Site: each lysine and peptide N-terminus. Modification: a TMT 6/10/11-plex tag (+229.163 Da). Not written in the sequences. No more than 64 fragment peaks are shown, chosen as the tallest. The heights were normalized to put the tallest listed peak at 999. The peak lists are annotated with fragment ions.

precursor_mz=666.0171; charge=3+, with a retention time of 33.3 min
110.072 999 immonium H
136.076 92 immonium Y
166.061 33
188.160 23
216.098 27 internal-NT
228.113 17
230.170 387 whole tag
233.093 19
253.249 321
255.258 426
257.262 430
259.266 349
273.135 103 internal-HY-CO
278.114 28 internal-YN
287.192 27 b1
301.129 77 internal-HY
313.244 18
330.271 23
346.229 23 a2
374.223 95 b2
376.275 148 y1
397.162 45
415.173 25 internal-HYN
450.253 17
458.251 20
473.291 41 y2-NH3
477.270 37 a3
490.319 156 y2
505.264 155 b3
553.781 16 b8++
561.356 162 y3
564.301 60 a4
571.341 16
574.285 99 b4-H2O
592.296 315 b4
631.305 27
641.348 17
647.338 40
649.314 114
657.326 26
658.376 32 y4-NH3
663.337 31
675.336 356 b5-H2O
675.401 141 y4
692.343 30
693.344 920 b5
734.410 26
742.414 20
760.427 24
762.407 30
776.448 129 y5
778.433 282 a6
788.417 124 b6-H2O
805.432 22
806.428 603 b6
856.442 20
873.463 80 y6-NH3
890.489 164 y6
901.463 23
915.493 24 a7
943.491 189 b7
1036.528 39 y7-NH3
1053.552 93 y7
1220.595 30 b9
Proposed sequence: GSMSTIHYNTNANK
Estimated confidence: 99%
Modifications: only the fixed ones
Molecular formula: C79[13C]8H140N22[15N]2O27S
Theoretical neutral mass: 1995.0250 Da
Precursor mass error: +2.3 ppm
Explained intensity: 74%
Backbone bonds with an ion: 13 of 13
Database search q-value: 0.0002
From protein: p54 protein (p54, O49927)
Observed mass: 1995.029 Da

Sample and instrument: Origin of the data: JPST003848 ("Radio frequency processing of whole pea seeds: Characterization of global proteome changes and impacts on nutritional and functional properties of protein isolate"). Species: Lathyrus oleraceus subsp. oleraceus. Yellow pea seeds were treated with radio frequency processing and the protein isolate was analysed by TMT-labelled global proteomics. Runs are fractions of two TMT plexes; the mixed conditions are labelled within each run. The proteins were cleaved with trypsin. The peptides were measured on Q Exactive.